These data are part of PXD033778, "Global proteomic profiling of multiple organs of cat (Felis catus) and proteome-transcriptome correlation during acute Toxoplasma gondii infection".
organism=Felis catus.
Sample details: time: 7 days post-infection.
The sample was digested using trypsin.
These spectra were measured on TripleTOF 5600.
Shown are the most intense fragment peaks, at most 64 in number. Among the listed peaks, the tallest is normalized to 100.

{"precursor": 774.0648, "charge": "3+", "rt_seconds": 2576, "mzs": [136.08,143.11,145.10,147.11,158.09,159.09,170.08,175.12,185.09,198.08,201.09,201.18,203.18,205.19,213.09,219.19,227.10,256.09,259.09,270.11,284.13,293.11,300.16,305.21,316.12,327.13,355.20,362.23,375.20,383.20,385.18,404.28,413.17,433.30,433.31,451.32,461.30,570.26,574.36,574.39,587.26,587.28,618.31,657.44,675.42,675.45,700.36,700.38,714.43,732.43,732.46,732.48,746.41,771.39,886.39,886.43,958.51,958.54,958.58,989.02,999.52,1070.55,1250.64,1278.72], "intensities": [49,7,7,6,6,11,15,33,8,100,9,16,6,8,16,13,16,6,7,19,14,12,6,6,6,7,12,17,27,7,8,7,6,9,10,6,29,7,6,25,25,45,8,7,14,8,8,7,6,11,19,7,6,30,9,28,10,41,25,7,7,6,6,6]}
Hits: {"(itraq8)-GVLTGPEYEALDALPDAER": "99%"}
Modified residues: an iTRAQ 8-plex tag on the N-terminus
Molecular formula: C95[13C]7H162N25[15N]O35
Explained intensity: 54%
Bond coverage: 14 of 18
Source protein: CARD domain-containing protein (NOL3, A0ABI7W7I4)
Location: 55-73
Order not shown by the fragments: P6-E7, Y8-E9, P15-D16, A17-E18
Peak annotations: 136.08: immonium Y; 587.28: y5+; 958.54: b7+; 175.12: y1+; 771.39: y7+; 461.30: b2+; 886.43: y8+; 375.20: y3+; 574.39: b3+; 732.46: b5+; 362.23: b1+; 213.09: int PD; 227.10: int PE; 675.42: b4+; 284.13: int GPE; 293.11: int EY; 433.31: a2+; 201.09: int EA; 700.36: y6+; 185.09: int PD-CO; 999.52: y9+; 570.26: y5-NH3+; 657.44: b4-H2O+; 158.09: y1-NH3+; 714.43: b5-H2O+; 1250.64: b9+; 305.21: cleaved tag; 1070.55: y10+